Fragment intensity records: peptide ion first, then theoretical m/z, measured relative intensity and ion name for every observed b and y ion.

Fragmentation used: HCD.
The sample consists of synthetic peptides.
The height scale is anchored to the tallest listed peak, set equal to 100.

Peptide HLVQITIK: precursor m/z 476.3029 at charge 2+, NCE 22
147.113   20% [y1]
251.150   87% [b2]
260.197   13% [y2]
346.708   5% [b6^2+]
350.219   9% [b3]
361.245   6% [y3]
474.329   3% [y4]
478.277   4% [b4]
591.361   8% [b5]
602.387   12% [y5]
692.409   13% [b6]
701.456   100% [y6]
805.493   12% [b7]
814.540   42% [y7]

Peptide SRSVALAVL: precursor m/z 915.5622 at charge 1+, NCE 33
231.170   11% [y2]
244.140   51% [b2]
331.172   37% [b3]
430.241   22% [b4]
501.278   40% [b5]
614.362   53% [b6]
685.399   79% [b7]
784.468   100% [b8]

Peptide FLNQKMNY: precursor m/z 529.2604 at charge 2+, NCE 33
182.081   100% [y1]
261.160   32% [b2]
296.124   11% [y2]
375.203   7% [b3]
381.702   2% [b6^2+]
399.184   3% [y6^2+]
427.165   4% [y3]
455.726   2% [y7^2+]
503.261   10% [b4]
555.260   32% [y4]
631.356   3% [b5]
683.318   12% [y5]
762.397   25% [b6]
797.361   43% [y6]
876.440   8% [b7]
910.445   7% [y7]

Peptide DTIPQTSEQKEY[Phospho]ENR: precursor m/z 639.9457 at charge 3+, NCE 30
175.119   1% [y1]
217.082   11% [b2]
289.162   3% [y2]
631.756   4% [y9^2+]
661.234   2% [y4]
682.280   13% [y10^2+]
790.277   4% [y5]
794.836   100% [y12^2+]
851.378   5% [y13^2+]
918.372   2% [y6]
1363.553   3% [y10]

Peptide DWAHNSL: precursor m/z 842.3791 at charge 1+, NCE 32
302.114   30% [b2]
333.177   9% [y3]
373.151   10% [b3]
470.236   100% [y4]
510.210   97% [b4]
541.273   29% [y5]
624.253   58% [b5]
711.284   30% [b6]
727.352   9% [y6]

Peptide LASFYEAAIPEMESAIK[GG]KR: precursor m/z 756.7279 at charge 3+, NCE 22
175.119   3% [y1]
185.128   26% [b2]
272.160   15% [b3]
419.229   4% [b4]
545.352   2% [y3]
582.292   7% [b5]
651.845   51% [y10^2+]
708.387   32% [y11^2+]
711.335   6% [b6]
743.906   50% [y12^2+]
779.424   64% [y13^2+]
782.372   8% [b7]
843.946   85% [y14^2+]
853.409   5% [b8]
925.477   100% [y15^2+]
966.493   4% [b9]
999.012   28% [y16^2+]
1042.528   63% [y17^2+]
1078.046   16% [y18^2+]
1302.683   21% [y10]

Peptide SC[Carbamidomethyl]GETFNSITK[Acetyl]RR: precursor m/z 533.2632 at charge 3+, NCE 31
175.119   1% [y1]
248.070   5% [b2]
458.770   3% [y7^2+]
532.304   6% [y8^2+]
582.828   17% [y9^2+]
647.349   10% [y10^2+]
675.860   100% [y11^2+]
755.875   5% [y12^2+]

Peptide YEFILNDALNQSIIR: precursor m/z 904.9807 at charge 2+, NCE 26
175.119   17% [y1]
288.203   17% [y2]
293.113   86% [b2]
401.287   8% [y3]
440.182   100% [b3]
488.319   21% [y4]
553.266   36% [b4]
616.378   14% [y5]
628.852   5% [y11^2+]
666.350   10% [b5]
685.394   2% [y12^2+]
730.421   42% [y6]
758.928   6% [y13^2+]
780.393   3% [b6]
843.505   31% [y7]
895.420   3% [b7]
914.542   33% [y8]
966.457   3% [b8]
1029.569   37% [y9]
1079.541   1% [b9]
1143.612   88% [y10]
1256.696   81% [y11]
1321.642   1% [b11]
1369.780   16% [y12]
1516.848   7% [y13]

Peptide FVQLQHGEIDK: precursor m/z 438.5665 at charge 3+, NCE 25
147.113   22% [y1]
247.144   39% [b2]
262.140   15% [y2]
349.677   13% [y6^2+]
375.203   7% [b3]
375.224   9% [y3]
413.706   7% [y7^2+]
470.248   28% [y8^2+]
534.278   100% [y9^2+]
561.288   24% [y5]
583.812   67% [y10^2+]
698.347   33% [y6]
826.405   13% [y7]
939.489   13% [y8]

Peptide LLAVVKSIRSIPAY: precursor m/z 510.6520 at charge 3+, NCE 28
182.081   64% [y1]
227.175   20% [b2]
253.118   4% [y2]
298.213   9% [b3]
350.171   16% [y3]
397.281   8% [b4]
490.834   2% [b9^2+]
496.349   3% [b5]
517.803   3% [y9^2+]
534.350   4% [b10^2+]
567.338   5% [y10^2+]
590.892   39% [b11^2+]
616.872   4% [y11^2+]
639.419   7% [b12^2+]
652.390   76% [y12^2+]
674.937   100% [b13^2+]
708.932   15% [y13^2+]
906.504   4% [y8]
1034.599   2% [y9]
1067.693   1% [b10]

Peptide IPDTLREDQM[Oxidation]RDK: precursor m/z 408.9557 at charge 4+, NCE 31
147.113   9% [y1]
211.144   2% [b2]
262.140   2% [y2]
347.171   6% [y5^2+]
404.685   2% [y6^2+]
418.241   2% [y3]
436.551   6% [y10^3+]
457.894   1% [b11^3+]
474.893   14% [y11^3+]
507.244   100% [y12^3+]
547.256   3% [y8^2+]
565.276   2% [y4]
603.798   7% [y9^2+]
654.322   36% [y10^2+]
693.335   4% [y5]
711.836   61% [y11^2+]